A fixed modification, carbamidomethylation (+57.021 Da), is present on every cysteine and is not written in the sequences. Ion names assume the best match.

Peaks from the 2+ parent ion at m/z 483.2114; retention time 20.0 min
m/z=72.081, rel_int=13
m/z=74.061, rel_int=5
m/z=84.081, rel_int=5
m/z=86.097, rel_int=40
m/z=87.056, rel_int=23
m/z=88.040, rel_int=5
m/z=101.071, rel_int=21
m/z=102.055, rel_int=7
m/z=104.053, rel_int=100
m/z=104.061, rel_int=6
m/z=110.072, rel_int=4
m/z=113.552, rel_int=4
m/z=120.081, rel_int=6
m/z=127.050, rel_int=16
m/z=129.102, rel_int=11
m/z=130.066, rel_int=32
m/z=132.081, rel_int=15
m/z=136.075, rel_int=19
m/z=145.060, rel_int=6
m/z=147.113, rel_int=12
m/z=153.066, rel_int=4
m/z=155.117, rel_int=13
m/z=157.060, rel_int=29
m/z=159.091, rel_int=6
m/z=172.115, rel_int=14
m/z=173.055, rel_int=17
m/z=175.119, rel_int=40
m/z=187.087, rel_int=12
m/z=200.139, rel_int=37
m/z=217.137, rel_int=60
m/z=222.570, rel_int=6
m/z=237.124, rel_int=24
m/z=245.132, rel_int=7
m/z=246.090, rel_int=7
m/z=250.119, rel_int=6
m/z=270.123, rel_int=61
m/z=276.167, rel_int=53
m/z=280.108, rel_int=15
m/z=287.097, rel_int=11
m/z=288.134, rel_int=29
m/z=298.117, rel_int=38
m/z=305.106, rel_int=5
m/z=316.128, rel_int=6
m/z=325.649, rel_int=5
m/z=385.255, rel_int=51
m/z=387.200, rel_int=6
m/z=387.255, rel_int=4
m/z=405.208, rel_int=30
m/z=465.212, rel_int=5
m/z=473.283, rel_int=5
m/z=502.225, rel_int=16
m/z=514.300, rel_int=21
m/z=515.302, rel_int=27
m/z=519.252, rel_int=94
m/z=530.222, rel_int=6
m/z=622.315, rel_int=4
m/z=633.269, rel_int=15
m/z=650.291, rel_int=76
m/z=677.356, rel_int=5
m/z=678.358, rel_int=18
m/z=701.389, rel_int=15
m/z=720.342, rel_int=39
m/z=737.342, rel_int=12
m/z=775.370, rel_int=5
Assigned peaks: y1 = 175.119, y2 = 276.167, y3 = 405.208, y4 = 519.252, y5 = 650.291, y5(2+) = 325.649, b2 = 316.128, y3-H2O = 387.200, y4-NH3 = 502.225, y5-NH3 = 633.269, b2-H2O = 298.117, a1 = 102.055, a2 = 288.134, imm T = 74.061, imm N = 87.056, imm M = 104.053, imm W = 159.091
Sequences that fit:
- EWMNETR [0.99]
PTMs: none; Calculated monoisotopic mass: 964.4073 Da; Explained intensity: 42%; Backbone bonds with an ion: 5 of 6; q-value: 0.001; Species: Psylliodes chrysocephalus; Measured neutral mass: 964.408 Da; Order not shown by the fragments: E1-W2
Probably mixed in: GDNYEPLR/2 at m/z 482.23, with b2 = 173.055, b3 = 287.097, y3 = 385.255, y4 = 514.300, y5 = 677.356

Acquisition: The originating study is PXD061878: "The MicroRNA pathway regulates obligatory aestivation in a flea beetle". Material from Psylliodes chrysocephalus was analysed. Proteins were proteolysed with trypsin. Note that the data were acquired on Q Exactive with HCD fragmentation.